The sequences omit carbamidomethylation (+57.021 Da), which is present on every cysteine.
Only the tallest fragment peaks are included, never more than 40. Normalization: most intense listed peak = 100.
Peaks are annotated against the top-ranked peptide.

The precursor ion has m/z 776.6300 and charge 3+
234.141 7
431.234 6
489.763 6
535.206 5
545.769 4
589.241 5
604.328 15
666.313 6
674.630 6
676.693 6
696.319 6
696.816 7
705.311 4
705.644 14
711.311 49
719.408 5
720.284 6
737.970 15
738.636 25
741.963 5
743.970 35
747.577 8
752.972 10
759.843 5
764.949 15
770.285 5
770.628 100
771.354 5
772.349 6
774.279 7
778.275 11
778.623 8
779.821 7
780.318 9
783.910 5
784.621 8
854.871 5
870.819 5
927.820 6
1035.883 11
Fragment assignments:
234.141 y2 +SK
604.328 y6
431.234 y8^2+ +EK
545.769 y10^2+ +ND
696.319 y13^2+ +GED
779.821 y14^2+ +S[+79.9663]
927.820 y16^2+ +DT[+79.9663]
1035.883 y18^2+ +TD
589.241 b5
676.693 b11^2+
743.970 parent-H3PO4^3+
770.628 parent-H2O^3+
696.816 y13^2+ isotope
780.318 y14^2+ isotope
Candidate: EKTDDT[+79.9663]S[+79.9663]GEDNDEKEAVASK
Est. probability: 85%
Competing matches: EKT[+79.9663]DDTS[+79.9663]GEDNDEKEAVASK (prob. 10%)
Too few site-determining ions to place the modification firmly.
Molecular formula: C85H140N24O48P2
Calculated mass: 2326.8727 Da
Error: -1.9 ppm
Protein: Nuclear receptor corepressor 2 (NCOR2, Q9Y618)
Location: 548-567
Species: Homo sapiens
Neutral mass: 2326.868 Da
Order taken from the database: E1-K2, T3-D4, G8-D10, E13-K14, E15-A18, S19-K20

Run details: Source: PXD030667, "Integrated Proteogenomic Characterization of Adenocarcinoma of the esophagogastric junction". The material is from Homo sapiens. The protease here was trypsin. Which instrument? autoflex.